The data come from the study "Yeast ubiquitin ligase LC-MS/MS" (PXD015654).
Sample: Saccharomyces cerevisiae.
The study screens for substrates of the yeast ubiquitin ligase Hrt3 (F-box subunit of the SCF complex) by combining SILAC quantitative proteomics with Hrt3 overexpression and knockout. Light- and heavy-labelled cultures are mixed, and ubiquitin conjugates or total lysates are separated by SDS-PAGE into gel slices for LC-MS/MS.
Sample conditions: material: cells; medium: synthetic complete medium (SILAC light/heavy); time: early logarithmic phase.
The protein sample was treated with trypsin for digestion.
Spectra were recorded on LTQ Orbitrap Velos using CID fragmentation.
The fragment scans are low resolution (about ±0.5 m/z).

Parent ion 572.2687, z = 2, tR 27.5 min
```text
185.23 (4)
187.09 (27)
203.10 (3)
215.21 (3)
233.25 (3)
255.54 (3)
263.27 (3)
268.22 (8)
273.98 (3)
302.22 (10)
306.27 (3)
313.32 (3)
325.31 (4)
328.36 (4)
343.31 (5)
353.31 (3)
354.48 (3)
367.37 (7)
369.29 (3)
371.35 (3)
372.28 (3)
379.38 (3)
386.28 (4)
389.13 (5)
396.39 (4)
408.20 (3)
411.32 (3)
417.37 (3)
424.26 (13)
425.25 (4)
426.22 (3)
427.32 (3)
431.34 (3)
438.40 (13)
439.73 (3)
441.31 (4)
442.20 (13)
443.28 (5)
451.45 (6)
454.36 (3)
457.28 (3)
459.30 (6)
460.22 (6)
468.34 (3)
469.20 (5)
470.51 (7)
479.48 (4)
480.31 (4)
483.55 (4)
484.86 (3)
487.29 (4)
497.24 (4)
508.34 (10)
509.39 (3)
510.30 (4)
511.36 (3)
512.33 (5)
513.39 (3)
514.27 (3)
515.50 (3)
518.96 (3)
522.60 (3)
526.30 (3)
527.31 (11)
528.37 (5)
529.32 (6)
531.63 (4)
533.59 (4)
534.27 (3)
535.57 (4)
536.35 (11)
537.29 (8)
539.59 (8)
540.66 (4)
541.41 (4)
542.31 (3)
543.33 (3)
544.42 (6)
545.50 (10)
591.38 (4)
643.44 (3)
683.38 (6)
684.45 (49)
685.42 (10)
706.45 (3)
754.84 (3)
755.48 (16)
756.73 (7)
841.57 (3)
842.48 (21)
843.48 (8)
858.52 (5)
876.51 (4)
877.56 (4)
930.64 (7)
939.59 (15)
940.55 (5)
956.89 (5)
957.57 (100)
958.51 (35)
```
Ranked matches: {"SVDSAMDAVDK[+6.0201]": 0.99}
Mods: a heavy SILAC label on K11; Molecular formula: C39[13C]6H76N12O20S; Theoretical neutral mass: 1142.5221 Da; Explained intensity: 52%; From protein: Elongation factor 1-gamma 1 (CAM1, P29547); Position in protein: 128-138; Protein's organism: Saccharomyces cerevisiae; Measured neutral mass: 1142.523 Da; Order not shown by the fragments: S1-V2, D10-K11
Fragment matches: 268.22 = y2, 367.37 = y3, 438.40 = y4, 684.45 = y6, 755.48 = y7, 842.48 = y8, 957.57 = y9, 187.09 = b2, 302.22 = b3, 460.22 = b5, 591.38 = b6, 706.45 = b7, 876.51 = b9, 536.35 = y5-NH3, 939.59 = y9-H2O, 371.35 = b4-H2O, 442.20 = b5-H2O, 858.52 = b9-H2O, 685.42 = y6 iso1, 843.48 = y8 iso1, 958.51 = y9 iso1